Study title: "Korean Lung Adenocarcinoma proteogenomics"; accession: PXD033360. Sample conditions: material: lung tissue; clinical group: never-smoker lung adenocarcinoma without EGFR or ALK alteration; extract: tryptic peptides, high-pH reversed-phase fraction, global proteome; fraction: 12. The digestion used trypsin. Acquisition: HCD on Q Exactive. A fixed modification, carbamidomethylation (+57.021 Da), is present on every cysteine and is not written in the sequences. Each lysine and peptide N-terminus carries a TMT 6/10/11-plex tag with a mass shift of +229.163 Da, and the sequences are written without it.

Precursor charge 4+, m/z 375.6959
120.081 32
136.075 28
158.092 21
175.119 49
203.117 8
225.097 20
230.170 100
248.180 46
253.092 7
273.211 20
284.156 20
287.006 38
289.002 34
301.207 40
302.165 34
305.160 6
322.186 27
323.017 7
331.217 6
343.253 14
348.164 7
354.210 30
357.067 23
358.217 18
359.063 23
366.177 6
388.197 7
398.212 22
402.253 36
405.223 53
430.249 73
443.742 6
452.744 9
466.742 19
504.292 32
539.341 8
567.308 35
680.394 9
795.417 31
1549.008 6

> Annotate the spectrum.
120.081 F immonium
158.092 y1-NH3
175.119 y1
225.097 int(DH-CO)
230.170 tag ion
253.092 int(DH)
273.211 a1
284.156 b3²⁺
301.207 b1
305.160 y2-NH3
322.186 y2
366.177 int(HLD)
398.212 b5²⁺
402.253 a2
405.223 y3-CH4SO
430.249 b2
466.742 b6²⁺
504.292 y4-CH4SO
567.308 b3
680.394 b4
795.417 b5

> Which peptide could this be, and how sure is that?
AEHLDHVM(ox)FR (0.99)

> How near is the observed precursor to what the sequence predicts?
By calculation the m/z is 375.6961, which means an error of -0.6 ppm.

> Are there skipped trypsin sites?
None.